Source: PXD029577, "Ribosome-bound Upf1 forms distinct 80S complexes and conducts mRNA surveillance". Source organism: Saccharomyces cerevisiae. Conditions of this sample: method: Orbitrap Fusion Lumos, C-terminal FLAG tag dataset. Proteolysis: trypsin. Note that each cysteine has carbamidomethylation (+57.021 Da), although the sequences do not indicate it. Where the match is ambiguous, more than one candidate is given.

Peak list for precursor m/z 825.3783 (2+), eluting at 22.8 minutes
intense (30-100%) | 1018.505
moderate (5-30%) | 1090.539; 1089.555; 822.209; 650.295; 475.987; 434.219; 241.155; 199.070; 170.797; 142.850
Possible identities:
  DTQSEAPSAITDSAEK: fairly confident, 90%
Modifications: none; Share of listed intensity explained: 66%; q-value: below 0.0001; Protein: SAGA complex/NuA4 acetyltransferase complex subunit TRA1 (TRA1, P38811); Position in protein: 1247-1262; Observed mass: 1648.742 Da; Stretches of unproven order: D1-E5, P7-I10, T11-D12, S13-K16
Annotation: 199.070 is b2-H2O, 434.219 is y4, 650.295 is y6, 1018.505 is y10, 1089.555 is y11